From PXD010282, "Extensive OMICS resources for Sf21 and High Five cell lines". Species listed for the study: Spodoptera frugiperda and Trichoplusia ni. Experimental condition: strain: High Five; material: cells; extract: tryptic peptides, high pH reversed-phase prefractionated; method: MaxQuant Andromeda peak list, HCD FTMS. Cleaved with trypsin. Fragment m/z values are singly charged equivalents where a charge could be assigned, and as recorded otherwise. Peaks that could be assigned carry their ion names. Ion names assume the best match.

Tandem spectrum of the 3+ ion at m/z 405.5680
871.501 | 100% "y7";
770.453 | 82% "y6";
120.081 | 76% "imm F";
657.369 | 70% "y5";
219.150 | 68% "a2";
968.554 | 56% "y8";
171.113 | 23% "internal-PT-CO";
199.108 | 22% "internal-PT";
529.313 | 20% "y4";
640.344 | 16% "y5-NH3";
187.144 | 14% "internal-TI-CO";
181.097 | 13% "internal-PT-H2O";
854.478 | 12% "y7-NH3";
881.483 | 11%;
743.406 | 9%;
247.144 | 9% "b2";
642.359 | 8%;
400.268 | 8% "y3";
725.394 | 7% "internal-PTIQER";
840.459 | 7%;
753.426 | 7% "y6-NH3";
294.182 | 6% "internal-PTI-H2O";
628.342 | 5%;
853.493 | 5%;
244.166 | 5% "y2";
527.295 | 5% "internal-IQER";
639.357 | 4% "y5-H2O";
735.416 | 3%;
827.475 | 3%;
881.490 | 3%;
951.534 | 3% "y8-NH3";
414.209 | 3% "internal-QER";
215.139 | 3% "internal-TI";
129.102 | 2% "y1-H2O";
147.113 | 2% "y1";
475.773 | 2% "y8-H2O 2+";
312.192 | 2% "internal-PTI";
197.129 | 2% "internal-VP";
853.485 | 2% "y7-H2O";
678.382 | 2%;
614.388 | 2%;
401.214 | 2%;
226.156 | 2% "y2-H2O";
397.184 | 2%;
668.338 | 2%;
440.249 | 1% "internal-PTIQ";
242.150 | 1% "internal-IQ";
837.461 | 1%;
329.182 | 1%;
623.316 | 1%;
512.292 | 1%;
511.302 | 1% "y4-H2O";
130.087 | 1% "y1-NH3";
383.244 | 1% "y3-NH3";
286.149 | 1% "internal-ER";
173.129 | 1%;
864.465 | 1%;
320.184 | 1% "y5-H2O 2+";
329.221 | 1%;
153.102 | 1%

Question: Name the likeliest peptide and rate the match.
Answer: FVPTIQERPK (confidence 0.99)

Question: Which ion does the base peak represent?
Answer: Identity of m/z 871.501: y7 - the last 7 residues (TIQERPK), charge 1+.